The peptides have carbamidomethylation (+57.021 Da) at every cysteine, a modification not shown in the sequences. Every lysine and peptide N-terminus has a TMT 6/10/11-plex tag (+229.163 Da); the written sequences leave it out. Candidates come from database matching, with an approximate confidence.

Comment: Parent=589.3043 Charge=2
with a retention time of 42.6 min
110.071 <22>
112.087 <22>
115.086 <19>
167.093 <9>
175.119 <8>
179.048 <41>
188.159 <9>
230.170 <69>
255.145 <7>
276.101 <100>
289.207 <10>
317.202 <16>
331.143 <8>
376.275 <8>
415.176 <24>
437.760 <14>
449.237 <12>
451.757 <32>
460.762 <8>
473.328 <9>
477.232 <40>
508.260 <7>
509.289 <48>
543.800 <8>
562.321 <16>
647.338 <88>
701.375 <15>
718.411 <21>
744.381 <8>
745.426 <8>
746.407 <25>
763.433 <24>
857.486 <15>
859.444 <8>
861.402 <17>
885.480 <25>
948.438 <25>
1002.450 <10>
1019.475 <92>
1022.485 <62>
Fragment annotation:
y2: 276.101
b4: 647.338
tag ion: 230.170
y1: 179.048
b2: 477.232
b6^2+: 451.757
b5: 746.407
b6-17: 885.480
y3-17: 415.176
immonium R-17: 112.087
a5: 718.411
y7: 861.402
b1: 317.202
a3: 562.321
y6: 701.375
a2: 449.237
a1: 289.207
internal-CLG: 331.143
Sequence: SCLGVRPC
Confidence in the match: near certain
Competing matches: -
Error: -0.5 ppm; Explained intensity: 58%; Bonds covered: 6 of 7; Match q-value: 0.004; Protein: RE37929p (nyo, Q8IGS2); Species: Drosophila melanogaster

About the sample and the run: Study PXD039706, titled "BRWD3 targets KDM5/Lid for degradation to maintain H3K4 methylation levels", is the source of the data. Taxonomy: Drosophila melanogaster. Conditions of this sample: material: embryos; time: 18-24 h after egg laying; extract: anti-HA immunoprecipitation; mixed conditions: BRWD3-HA IP and Oregon-R control IP, 3 replicates each. Proteolysis was carried out with trypsin. MS/MS on Orbitrap Fusion, fragmentation by HCD.